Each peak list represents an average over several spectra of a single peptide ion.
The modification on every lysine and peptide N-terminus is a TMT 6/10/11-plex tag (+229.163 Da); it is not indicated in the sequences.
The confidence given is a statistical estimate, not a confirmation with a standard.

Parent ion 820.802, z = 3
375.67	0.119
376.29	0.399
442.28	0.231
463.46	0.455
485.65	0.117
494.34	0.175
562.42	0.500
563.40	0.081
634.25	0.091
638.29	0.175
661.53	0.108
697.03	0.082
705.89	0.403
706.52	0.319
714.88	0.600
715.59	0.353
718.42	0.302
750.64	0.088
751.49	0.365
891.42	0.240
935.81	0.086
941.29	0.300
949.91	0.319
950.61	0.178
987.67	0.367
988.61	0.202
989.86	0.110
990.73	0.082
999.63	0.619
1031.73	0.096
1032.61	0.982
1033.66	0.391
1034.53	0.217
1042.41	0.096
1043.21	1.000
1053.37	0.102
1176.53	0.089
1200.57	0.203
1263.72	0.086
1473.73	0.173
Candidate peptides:
- FFNLAPLPAGTDPATGVVSK - 99%
Modified residues: only the fixed ones
Molecular formula: C109[13C]8H184N24[15N]2O31
Backbone bonds with an ion: 11 of 19
Residues the ladder does not order: F2-N3, A5-L7, P8-A9, G10-D12, P13-T15
Assigned peaks:
- y1, 376.29
- y2, 463.46
- y3, 562.42
- y4, 661.53
- y5, 718.42
- y8, 987.67
- y8^2+, 494.34
- y13^2+, 714.88
- y19^2+, 1042.41
- b3, 638.29
- b4, 751.49
- b7, 1032.61
- b9, 1200.57
- b12, 1473.73
- b17^2+, 949.91
- b18^2+, 999.63
- b17-H2O^2+, 941.29
- b16-H2O^2+ or a6, 891.42
- y3 M+1, 563.40
- y8 M+1, 988.61
- b7 M+1, 1033.66

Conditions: organism=Zea mays. The fragmentation method was CID. MS2 resolution: low (0.5 m/z tolerance).